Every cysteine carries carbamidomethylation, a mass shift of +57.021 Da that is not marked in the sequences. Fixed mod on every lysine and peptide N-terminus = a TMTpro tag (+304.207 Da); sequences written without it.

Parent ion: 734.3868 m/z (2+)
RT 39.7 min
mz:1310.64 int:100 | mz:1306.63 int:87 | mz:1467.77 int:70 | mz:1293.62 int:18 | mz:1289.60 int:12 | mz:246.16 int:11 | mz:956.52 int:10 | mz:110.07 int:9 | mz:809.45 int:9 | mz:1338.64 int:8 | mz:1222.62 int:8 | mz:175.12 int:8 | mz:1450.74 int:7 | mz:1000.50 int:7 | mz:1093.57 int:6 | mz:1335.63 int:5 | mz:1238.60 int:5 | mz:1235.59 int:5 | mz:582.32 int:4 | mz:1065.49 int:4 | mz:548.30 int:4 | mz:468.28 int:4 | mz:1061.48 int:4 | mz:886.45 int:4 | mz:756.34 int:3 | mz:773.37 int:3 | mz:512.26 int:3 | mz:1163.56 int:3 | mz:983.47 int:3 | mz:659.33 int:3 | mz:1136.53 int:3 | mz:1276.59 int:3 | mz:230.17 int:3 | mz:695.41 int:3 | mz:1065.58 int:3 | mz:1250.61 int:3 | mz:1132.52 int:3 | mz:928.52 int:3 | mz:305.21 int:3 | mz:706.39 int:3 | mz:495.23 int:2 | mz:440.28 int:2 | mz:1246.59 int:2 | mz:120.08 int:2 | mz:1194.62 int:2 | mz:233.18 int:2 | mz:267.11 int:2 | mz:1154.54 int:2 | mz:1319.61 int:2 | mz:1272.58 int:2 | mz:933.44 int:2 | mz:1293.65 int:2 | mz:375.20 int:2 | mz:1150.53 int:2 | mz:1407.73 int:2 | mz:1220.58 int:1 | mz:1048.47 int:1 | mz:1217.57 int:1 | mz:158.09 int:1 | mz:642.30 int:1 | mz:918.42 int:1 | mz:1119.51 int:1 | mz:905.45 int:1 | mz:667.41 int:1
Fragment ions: 175.12 y1, 246.16 y2, 375.20 y3, 512.26 y4, 659.33 y5, 773.37 y6, 886.45 y7, 1000.50 y8, 468.28 b1, 582.32 b2, 695.41 b3, 809.45 b4, 956.52 b5, 1093.57 b6, 1222.62 b7, 1293.65 b8, 158.09 y1-NH3, 495.23 y4-NH3, 642.30 y5-NH3, 756.34 y6-NH3, 983.47 y8-NH3, 440.28 a1, 667.41 a3, 928.52 a5, 1065.58 a6, 1194.62 a7, 1467.77 precursor, 110.07 imm. H, 120.08 imm. F, 305.21 whole tag
First choice: YNLNFHEAR
ID confidence: 99%
Mods: only the fixed ones
Formula: C60[13C]7H99N17[15N]2O18
Theoretical neutral mass: 1466.7591 Da
Precursor error: -0.0 ppm
Share of listed intensity explained: 39%
Cleavages seen: 8 of 8
Protein's organism: Rattus norvegicus

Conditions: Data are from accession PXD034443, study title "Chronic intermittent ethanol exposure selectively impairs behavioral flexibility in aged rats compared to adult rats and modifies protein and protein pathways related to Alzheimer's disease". Biological source: Rattus norvegicus. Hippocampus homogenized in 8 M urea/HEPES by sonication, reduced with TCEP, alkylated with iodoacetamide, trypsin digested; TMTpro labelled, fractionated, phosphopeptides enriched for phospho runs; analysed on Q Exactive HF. Recorded for this sample: material: hippocampus; time: aged (70 weeks old at start); tmt mix: ethanol gavage and water gavage rats; fraction: 4. The proteins had been digested by trypsin. Measurements were performed with Q Exactive HF as the instrument.